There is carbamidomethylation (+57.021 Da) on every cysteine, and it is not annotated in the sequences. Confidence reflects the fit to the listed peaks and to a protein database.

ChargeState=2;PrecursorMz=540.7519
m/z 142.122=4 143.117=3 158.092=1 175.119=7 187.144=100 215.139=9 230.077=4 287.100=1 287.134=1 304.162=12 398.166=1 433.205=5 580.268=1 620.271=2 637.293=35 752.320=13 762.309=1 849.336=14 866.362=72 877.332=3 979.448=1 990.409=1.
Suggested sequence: TINDGFEER (99%)
Formula: C45H69N13O18
Theoretical neutral mass: 1079.4884 Da
Error: +0.8 ppm
Explained intensity: 95%
Bond coverage: 8 of 8
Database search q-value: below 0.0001
Protein match: Penicillin-binding protein 1A (mrcA, Q6MRC8)
Taxon: Bdellovibrio bacteriovorus
Measured neutral mass: 1079.489 Da
Fragment matches:
| m/z | ion |
|---|---|
| 187.144 | a2 |
| 866.362 | y7 |
| 637.293 | y5 |
| 849.336 | y7-NH3 |
| 752.320 | y6 |
| 304.162 | y2 |
| 215.139 | b2 |
| 175.119 | y1 |
| 433.205 | y3 |
| 230.077 | int. ND |
| 620.271 | y5-NH3 |
| 580.268 | y4 |
| 287.100 | int. NDG |
| 979.448 | y8 |
| 287.134 | y2-NH3 |
| 158.092 | y1-NH3 |

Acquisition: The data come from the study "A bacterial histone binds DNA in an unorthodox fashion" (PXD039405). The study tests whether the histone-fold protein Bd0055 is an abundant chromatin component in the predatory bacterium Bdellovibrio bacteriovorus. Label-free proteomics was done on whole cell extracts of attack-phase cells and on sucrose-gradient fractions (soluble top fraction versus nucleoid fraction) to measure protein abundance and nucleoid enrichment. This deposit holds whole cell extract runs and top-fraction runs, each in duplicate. Conditions of this sample: organism: Bdellovibrio bacteriovorus; material: cells; extract: whole cell extract; method: Q Exactive, HCD, 120 min gradient. Enzyme used for proteolysis: trypsin. The method of fragmentation was HCD.